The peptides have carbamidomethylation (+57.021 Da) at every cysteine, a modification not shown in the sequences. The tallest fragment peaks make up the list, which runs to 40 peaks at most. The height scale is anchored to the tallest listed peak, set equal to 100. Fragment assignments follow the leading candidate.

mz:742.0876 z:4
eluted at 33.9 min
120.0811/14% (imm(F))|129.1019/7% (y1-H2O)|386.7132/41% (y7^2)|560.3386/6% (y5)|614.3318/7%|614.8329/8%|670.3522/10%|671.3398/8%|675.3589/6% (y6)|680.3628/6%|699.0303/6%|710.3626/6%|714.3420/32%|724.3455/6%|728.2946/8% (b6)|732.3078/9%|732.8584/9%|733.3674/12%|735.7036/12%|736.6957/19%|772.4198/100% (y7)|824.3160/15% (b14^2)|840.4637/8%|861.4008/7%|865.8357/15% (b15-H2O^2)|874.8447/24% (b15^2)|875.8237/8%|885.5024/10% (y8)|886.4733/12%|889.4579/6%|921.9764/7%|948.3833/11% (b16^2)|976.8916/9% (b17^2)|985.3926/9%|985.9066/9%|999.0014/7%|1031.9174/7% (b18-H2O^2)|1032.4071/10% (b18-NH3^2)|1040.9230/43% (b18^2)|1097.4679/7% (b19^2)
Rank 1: SHTCEIKDDSQCGETFGQIPDSIVNK
Posterior probability: 90%
Mods: only the fixed ones
Calculated mass: 2964.3230 Da
Explained intensity: 60%
Cleavages seen: 9 of 25
Observed mass: 2964.321 Da

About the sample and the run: Sample conditions: run type: standard. MS2 fragmentation method: HCD. The sample consists of synthetic peptides.